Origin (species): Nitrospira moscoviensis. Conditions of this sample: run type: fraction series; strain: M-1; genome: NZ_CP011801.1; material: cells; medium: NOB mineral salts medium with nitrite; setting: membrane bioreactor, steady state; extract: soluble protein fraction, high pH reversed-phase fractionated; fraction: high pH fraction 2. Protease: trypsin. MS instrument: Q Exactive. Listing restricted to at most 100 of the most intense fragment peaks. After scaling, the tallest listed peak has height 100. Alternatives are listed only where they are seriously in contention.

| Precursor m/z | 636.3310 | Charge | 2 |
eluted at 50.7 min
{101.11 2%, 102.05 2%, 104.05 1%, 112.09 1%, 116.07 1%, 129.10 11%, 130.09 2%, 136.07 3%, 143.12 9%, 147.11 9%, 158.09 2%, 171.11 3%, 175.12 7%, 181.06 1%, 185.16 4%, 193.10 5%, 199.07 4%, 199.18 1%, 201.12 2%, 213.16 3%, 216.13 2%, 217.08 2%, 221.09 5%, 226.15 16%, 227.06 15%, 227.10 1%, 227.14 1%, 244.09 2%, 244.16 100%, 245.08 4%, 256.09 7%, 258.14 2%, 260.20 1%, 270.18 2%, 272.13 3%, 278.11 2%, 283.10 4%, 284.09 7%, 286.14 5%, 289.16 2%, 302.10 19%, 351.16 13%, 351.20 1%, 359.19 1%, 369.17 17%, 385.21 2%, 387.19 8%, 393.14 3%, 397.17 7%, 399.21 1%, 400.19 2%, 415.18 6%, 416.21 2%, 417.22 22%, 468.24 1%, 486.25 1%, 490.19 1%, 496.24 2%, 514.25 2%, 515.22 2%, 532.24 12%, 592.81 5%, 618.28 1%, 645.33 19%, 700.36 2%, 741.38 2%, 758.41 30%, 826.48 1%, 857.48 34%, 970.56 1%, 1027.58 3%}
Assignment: EDGIVLIDQNR
Match confidence: 0.99
Monoisotopic mass: 1270.6517 Da; Matched intensity: 51%; Specificity: one end was not made by the enzyme
Peak identities: {"y_7": 857.48, "y_6": 758.41, "y_3": 417.22, "y_5": 645.33, "b_3": 302.10, "b_2-H2O": 227.06, "y_4": 532.24, "GI-CO internal": 143.12, "a_4": 387.19, "y_1": 175.12, "b_4-H2O": 397.17, "b_3-H2O": 284.09, "b_4": 415.18, "DGI internal": 286.14, "IV-CO internal": 185.16, "b_2": 245.08, "IV internal": 213.16, "y_9": 1027.58, "y_2-NH3": 272.13, "GI internal": 171.11, "y_3-NH3": 400.19, "b_5-H2O": 496.24, "DQ internal": 244.09, "a_2": 217.08, "b_5": 514.25, "y_4-NH3": 515.22, "GIV internal": 270.18, "y_1-NH3": 158.09, "y_2": 289.16, "DGIV internal": 385.21, "a_1": 102.05, "a_5": 486.25, "y_8": 970.56, "imm R-NH3": 112.09}